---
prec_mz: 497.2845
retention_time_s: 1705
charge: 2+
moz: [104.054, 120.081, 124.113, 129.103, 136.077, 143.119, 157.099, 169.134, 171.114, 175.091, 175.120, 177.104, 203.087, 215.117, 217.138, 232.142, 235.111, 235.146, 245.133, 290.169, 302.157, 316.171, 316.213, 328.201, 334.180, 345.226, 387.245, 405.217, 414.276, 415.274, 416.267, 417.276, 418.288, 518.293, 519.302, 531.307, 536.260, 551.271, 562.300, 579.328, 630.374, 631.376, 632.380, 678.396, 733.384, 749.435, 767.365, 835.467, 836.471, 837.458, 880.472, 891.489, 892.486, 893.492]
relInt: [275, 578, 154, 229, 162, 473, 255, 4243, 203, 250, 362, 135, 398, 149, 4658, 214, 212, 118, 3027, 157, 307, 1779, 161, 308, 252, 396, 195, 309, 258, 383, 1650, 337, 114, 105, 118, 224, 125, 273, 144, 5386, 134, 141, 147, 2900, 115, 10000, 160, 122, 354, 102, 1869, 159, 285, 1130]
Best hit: LMAVYALGR, 0.99
Mods: none; Chemical formula: C45H76N12O11S; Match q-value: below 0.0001; Order taken from the database: none
Annotated peaks: 104.054 imm. M, 136.077 imm. Y, 143.119 AV-CO internal, 171.114 AV internal, 175.091 MA-CO internal, 175.120 y1, 203.087 MA internal, 215.117 y2-NH3, 217.138 a2, 232.142 y2, 235.111 YA internal, 245.133 b2, 290.169 y5 2+, 302.157 MAV internal, 316.171 b3, 328.201 y3-NH3, 334.180 AVY internal, 345.226 y3, 405.217 AVYA internal, 416.267 y4, 562.300 y5-NH3, 579.328 y5, 678.396 y6, 749.435 y7, 880.472 y8

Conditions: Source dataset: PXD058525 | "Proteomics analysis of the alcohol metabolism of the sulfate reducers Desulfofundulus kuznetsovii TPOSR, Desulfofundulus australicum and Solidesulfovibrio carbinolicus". Enzymatic digestion was performed using trypsin. Fragmentation: HCD; instrument: Orbitrap Exploris 480.